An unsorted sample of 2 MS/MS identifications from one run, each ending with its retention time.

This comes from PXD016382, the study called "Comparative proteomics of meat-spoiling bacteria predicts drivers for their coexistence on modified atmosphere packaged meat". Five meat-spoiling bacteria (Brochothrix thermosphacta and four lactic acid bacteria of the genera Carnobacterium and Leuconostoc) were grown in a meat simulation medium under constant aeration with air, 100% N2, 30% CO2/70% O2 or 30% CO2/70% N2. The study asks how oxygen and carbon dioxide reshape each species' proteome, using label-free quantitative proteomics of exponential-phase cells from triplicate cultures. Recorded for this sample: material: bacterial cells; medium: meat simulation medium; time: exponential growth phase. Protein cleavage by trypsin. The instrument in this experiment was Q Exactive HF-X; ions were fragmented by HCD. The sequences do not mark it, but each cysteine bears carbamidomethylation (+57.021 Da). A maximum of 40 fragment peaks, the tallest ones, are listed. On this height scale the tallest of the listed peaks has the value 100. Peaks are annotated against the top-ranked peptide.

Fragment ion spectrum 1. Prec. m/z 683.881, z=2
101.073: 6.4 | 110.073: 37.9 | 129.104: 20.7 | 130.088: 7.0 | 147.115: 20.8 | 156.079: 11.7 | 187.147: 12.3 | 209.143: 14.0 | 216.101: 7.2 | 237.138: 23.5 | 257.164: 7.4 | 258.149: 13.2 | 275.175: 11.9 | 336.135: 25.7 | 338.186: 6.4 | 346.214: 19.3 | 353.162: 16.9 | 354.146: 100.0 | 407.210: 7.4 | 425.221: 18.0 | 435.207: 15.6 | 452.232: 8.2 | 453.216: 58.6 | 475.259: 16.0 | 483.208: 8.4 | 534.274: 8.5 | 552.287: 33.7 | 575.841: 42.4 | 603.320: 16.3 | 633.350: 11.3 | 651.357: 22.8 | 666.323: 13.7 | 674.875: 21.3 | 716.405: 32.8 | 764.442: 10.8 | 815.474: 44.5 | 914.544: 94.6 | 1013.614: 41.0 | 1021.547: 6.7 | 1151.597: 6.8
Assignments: 101.073 is immonium Q, 110.073 is immonium H, 129.104 is y_1-H2O, 130.088 is y_1-NH3, 147.115 is y_1, 209.143 is int HV-CO, 237.138 is int HV, 257.164 is y_2-H2O, 258.149 is y_2-NH3, 275.175 is y_2, 336.135 is b_3-H2O, 346.214 is y_3, 354.146 is b_3, 425.221 is a_4, 435.207 is b_4-H2O, 453.216 is b_4, 475.259 is y_4, 534.274 is b_5-H2O, 552.287 is b_5, 575.841 is y_10++, 603.320 is y_5, 633.350 is y_11++, 651.357 is b_6, 674.875 is p-H2O++, 716.405 is y_6, 764.442 is b_7, 815.474 is y_7, 914.544 is y_8, 1013.614 is y_9, 1021.547 is b_9
Best match: TN[Deamidated]HVVVIQEAQK (high)
tR = 31.7 min

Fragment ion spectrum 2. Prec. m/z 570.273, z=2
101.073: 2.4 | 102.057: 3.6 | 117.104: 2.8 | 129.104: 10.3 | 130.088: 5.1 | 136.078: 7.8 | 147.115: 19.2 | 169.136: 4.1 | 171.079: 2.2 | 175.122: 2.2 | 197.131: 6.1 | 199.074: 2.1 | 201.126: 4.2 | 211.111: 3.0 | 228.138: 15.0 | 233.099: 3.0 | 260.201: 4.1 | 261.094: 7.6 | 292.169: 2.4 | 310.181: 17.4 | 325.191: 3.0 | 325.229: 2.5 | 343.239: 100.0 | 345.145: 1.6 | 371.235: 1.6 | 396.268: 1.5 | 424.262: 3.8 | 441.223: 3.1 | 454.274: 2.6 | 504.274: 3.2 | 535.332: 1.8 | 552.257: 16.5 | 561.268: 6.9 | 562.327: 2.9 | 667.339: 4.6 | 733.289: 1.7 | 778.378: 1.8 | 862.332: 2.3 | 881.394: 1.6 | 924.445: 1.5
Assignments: 101.073 is a_1, 102.057 is immonium E, 129.104 is y_1-H2O, 130.088 is y_1-NH3, 136.078 is immonium Y, 147.115 is y_1, 199.074 is b_2-NH3, 260.201 is y_2, 345.145 is b_3, 371.235 is y_3-H2O, 504.274 is y_4, 561.268 is p-H2O++, 667.339 is y_5, 733.289 is b_6-H2O, 778.378 is y_6-NH3, 862.332 is b_7-H2O, 924.445 is y_7
Best match: QSEQYN[Deamidated]ELK (high)
tR = 30.8 min